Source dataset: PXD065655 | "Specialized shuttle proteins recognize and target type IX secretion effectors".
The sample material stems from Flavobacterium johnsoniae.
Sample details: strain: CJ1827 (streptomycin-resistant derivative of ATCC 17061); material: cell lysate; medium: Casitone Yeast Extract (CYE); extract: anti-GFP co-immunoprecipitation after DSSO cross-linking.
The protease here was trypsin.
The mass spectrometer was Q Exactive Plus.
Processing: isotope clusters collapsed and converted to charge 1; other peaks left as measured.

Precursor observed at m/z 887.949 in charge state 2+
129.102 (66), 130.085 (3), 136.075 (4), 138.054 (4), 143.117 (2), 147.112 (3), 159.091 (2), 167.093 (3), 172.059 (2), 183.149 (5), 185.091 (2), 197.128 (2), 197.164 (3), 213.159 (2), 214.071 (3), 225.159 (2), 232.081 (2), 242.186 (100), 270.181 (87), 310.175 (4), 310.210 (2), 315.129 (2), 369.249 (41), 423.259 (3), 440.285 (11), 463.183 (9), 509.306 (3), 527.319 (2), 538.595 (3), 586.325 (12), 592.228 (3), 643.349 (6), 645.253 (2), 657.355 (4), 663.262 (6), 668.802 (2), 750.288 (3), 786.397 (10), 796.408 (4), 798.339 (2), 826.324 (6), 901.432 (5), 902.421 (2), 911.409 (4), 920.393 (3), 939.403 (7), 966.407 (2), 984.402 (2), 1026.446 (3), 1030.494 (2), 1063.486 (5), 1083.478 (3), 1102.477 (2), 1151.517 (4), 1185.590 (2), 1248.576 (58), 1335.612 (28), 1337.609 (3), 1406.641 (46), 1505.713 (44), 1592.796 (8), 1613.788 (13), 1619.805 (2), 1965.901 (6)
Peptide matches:
* [+57.0215]-VLVASPSYDEAYLYK	fair, 70%
Measured neutral mass: 1773.883 Da
Matched peaks:
129.102: a1
130.085: y1-NH3
136.075: Y immonium
147.112: y1
185.091: internal SP
213.159: internal LV
242.186: a2
270.181: b2
310.175: y2
369.249: b3
423.259: y3
440.285: b4
463.183: internal PSYD
509.306: b5-H2O
527.319: b5
586.325: y4
657.355: y5
663.262: internal PSYDEA
786.397: y6
901.432: y7
1151.517: y9
1248.576: y10
1335.612: y11
1406.641: y12
1505.713: y13